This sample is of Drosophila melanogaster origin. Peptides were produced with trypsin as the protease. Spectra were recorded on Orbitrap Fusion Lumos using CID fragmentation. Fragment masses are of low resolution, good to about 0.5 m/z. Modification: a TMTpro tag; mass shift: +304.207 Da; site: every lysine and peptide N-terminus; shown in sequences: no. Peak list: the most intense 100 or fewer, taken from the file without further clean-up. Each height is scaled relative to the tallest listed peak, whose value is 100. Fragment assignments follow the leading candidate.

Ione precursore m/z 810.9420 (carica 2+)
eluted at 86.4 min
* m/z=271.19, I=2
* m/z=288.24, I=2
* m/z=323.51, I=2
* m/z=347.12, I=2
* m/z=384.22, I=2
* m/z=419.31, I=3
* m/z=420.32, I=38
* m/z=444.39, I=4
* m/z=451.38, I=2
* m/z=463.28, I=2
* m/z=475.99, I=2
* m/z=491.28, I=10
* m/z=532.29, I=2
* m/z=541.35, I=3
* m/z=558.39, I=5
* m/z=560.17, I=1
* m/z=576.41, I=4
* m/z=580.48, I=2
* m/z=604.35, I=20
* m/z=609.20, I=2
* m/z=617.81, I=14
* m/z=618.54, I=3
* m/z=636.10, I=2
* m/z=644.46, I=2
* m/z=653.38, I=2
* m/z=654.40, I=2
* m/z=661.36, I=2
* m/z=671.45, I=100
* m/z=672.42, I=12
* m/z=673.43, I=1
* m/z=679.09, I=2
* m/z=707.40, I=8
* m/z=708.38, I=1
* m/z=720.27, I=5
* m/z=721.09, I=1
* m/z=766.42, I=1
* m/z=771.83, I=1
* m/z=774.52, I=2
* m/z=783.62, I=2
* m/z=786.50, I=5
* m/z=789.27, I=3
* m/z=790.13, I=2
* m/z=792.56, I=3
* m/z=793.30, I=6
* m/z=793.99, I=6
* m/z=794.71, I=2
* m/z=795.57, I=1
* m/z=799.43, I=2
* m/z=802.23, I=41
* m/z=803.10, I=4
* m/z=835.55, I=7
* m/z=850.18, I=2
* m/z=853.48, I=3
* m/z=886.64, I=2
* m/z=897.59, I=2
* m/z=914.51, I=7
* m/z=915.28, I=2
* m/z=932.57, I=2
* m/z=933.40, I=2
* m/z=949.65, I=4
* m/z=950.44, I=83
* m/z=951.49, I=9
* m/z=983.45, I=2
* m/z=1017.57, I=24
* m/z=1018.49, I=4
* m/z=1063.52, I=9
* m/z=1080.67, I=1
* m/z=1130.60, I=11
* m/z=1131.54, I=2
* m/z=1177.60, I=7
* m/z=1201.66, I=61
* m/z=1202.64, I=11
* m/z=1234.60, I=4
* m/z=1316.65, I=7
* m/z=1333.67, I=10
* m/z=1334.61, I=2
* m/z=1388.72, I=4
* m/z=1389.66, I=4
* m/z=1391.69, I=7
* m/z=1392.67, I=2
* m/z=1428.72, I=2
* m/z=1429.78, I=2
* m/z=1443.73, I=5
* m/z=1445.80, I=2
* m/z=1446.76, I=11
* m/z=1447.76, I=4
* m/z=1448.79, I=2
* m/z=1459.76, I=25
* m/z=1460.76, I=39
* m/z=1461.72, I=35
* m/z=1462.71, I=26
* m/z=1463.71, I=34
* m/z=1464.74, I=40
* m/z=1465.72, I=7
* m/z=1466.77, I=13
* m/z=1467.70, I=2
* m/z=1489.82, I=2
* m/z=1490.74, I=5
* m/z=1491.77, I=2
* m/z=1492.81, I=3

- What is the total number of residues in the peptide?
  It contains 12 residues.

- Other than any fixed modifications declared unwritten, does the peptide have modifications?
  No, there is none to report.

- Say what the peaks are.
  288.24: y(2)
444.39: y(4)
558.39: y(5)
671.45: y(6)
786.50: y(7)
914.51: y(8)
1017.57: y(9)
1130.60: y(10)
1201.66: y(11)
420.32: b(1)
491.28: b(2)
604.35: b(3)
707.40: b(4)
835.55: b(5)
950.44: b(6)
1063.52: b(7)
1177.60: b(8)
1234.60: b(9)
1333.67: b(10)
1446.76: b(11)
271.19: y(2)-17
541.35: y(5)-17
654.40: y(6)-17
932.57: b(6)-18
1316.65: b(10)-17
576.41: a(3)
802.23: precursor-18^2
672.42: y(6) isotope
708.38: b(4) isotope
951.49: b(6) isotope
1018.49: y(9) isotope
1131.54: y(10) isotope
1202.64: y(11) isotope
1334.61: b(10) isotope
1447.76: b(11) isotope

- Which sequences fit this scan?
  DALCQDLNGVLR, very strong, 99%

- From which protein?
  Salivary glue protein Sgs-3 (Sgs3, P02840), residues 278 to 289.

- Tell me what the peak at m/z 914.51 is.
  It is y(8) at m/z 914.51: the last 8 residues (QDLNGVLR), charge 1+.

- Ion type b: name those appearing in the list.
  b1, b2, b3, b4, b5, b6, b7, b8, b9, b10 and b11.